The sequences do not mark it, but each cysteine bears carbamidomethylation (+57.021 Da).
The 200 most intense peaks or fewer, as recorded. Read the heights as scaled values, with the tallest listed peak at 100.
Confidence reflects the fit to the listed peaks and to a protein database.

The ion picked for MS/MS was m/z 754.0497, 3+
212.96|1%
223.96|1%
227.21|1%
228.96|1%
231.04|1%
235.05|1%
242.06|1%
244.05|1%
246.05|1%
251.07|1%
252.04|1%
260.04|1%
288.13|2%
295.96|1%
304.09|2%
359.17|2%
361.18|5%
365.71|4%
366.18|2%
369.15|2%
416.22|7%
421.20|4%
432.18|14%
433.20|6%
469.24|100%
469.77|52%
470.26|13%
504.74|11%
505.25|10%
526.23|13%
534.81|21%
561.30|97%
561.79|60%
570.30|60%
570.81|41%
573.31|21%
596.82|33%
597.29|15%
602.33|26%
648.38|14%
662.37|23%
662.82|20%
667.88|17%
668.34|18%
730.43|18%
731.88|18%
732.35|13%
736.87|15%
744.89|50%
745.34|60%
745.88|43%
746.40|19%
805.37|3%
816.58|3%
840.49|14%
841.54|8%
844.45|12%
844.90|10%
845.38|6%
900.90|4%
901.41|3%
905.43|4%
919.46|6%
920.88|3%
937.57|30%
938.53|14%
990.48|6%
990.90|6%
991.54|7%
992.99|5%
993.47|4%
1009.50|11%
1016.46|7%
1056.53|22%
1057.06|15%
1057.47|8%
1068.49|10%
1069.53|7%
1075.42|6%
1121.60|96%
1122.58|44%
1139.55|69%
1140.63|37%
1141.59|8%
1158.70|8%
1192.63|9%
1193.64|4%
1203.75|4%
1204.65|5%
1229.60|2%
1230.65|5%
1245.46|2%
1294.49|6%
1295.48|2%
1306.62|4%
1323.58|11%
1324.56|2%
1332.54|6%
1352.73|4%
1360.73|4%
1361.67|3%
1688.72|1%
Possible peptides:
1. MRPSSPPESVAPSPPAVPETAR, probable, 90%
Mods: none
Elemental formula: C97H158N28O32S
Matched intensity: 53%
Bond coverage: 6 of 21
Source protein: Polyphosphate kinase (ppk, A0A1E7Z0M6)
Neutral mass: 2259.127 Da
Stretches of unproven order: M1-R2, P3-V10, P12-S13, P15-V17, P18-R22
Peak labels:
* 288.13 = b2
* 469.24 = y9++
* 534.81 = b10++
* 561.30 = y11++
* 570.30 = b11++
* 573.31 = y5
* 596.82 = y12++
* 662.37 = b13++
* 745.34 = y15-H2O++
* 840.49 = y8
* 841.54 = y8 isotope
* 844.45 = b17++
* 919.46 = y9-H2O
* 937.57 = y9
* 1056.53 = y21-NH3++ or y21-H2O++
* 1068.49 = b10
* 1069.53 = b10 isotope
* 1121.60 = y11
* 1122.58 = y11 isotope
* 1139.55 = b11
* 1140.63 = b11 isotope
* 1192.63 = y12
* 1193.64 = y12 isotope
* 1306.62 = b13-NH3
* 1323.58 = b13
* 1324.56 = b13 isotope
* 1360.73 = y14-H2O
* 1361.67 = y14-H2O isotope

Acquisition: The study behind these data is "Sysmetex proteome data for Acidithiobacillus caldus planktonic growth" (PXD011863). The sample under study is from Acidithiobacillus caldus. Sample conditions: material: planktonic cells. Proteolysis: trypsin. Run on LTQ Orbitrap Elite. Fragment tolerance: 0.5 m/z.